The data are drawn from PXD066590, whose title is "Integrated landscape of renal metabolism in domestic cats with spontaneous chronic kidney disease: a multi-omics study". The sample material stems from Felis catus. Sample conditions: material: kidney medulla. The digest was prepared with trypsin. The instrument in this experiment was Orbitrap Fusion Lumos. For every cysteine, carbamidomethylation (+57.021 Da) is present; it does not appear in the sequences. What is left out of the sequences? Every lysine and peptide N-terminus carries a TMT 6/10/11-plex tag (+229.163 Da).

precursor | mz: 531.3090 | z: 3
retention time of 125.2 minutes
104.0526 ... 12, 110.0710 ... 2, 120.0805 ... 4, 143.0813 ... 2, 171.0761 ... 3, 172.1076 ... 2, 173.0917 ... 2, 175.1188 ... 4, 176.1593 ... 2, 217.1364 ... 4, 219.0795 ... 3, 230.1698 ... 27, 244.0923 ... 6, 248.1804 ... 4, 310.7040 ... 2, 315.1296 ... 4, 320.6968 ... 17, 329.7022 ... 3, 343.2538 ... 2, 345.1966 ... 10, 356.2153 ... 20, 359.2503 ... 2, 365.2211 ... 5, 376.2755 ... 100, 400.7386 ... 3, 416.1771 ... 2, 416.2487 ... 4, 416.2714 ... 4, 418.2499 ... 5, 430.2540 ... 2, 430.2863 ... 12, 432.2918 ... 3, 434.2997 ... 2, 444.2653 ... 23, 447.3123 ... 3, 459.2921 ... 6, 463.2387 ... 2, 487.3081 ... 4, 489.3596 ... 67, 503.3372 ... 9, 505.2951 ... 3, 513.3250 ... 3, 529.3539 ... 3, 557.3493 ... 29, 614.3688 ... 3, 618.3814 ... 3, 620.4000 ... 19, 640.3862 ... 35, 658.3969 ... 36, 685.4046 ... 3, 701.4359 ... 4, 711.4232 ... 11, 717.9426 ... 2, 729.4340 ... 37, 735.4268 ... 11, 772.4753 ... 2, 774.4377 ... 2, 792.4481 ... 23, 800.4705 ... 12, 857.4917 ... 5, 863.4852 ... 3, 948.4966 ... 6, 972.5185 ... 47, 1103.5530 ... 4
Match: DVITAAGDMLK
Probability correct: 99%
Modified residues: only the fixed ones
Chemical formula: C64[13C]8H124N14[15N]2O21S
Theoretical neutral mass: 1590.9057 Da
Precursor mass error: -0.3 ppm
Bonds covered: 10 of 10
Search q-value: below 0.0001
Species: Felis catus
Observed mass: 1590.905 Da
Marked peaks: 104.0526 (Imm-M), 143.0813 (int. AA), 173.0917 (int. TA), 230.1698 (intact tag), 244.0923 (int. AGD), 310.7040 (y3++), 315.1296 (int. AAGD), 345.1966 (b1+), 359.2503 (y1-NH3+), 376.2755 (y1+), 416.2714 (a2+), 444.2653 (b2+), 489.3596 (y2+), 529.3539 (a3+), 557.3493 (b3+), 620.4000 (y3+), 640.3862 (b4-H2O+), 658.3969 (b4+), 701.4359 (a5+), 711.4232 (b5-H2O+), 729.4340 (b5+), 735.4268 (y4+), 772.4753 (a6+), 774.4377 (y5-H2O+), 792.4481 (y5+), 800.4705 (b6+), 857.4917 (b7+), 863.4852 (y6+), 972.5185 (b8+), 1103.5530 (b9+)